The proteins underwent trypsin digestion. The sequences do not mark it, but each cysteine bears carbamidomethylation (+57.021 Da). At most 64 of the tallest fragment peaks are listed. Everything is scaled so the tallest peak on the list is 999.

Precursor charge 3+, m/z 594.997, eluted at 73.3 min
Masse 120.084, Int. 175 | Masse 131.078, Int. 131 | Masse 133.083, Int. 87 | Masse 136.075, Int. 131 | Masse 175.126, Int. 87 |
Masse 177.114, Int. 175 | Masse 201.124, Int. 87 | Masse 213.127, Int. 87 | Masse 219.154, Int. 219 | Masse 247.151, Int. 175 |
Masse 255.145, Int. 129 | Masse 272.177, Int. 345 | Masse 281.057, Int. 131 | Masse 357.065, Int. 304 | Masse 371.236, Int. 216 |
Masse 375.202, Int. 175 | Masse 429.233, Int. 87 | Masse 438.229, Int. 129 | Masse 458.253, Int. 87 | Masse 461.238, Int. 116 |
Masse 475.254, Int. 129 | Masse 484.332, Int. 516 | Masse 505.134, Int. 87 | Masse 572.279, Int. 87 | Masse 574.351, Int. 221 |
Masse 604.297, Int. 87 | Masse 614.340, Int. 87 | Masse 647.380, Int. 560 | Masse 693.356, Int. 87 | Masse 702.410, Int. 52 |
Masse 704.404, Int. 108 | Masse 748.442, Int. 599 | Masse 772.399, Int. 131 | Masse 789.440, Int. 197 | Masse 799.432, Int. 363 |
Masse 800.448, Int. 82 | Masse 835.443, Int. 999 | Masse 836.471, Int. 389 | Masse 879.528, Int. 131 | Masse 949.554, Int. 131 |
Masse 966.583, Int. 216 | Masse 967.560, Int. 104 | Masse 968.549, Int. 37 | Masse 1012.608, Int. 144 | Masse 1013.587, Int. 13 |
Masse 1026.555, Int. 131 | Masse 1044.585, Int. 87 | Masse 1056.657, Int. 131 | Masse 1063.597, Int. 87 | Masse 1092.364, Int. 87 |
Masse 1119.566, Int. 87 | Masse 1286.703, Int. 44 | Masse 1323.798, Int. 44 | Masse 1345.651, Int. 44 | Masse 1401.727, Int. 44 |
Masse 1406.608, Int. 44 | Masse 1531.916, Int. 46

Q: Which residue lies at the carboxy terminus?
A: That is arginine (R).

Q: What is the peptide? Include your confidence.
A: VFVDLFNLSTYLVPR [near certain, 99%]

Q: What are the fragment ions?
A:
120.084 immonium F
136.075 immonium Y
175.126 y1+
201.124 internal LS
219.154 a2+
247.151 b2+
255.145 y2-NH3+
272.177 y2+
371.236 y3+
375.202 internal LFN
461.238 b4+
475.254 internal FVDL
484.332 y4+
574.351 b5+
647.380 y5+
748.442 y6+
835.443 b7+
1044.585 y9-H2O+
1119.566 b10-NH3+

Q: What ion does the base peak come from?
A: m/z 835.443, ion b7+, the first 7 residues (VFVDLFN), charge 1+.

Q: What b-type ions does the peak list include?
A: b2, b4, b5 and b7.

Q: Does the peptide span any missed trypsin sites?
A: There are none.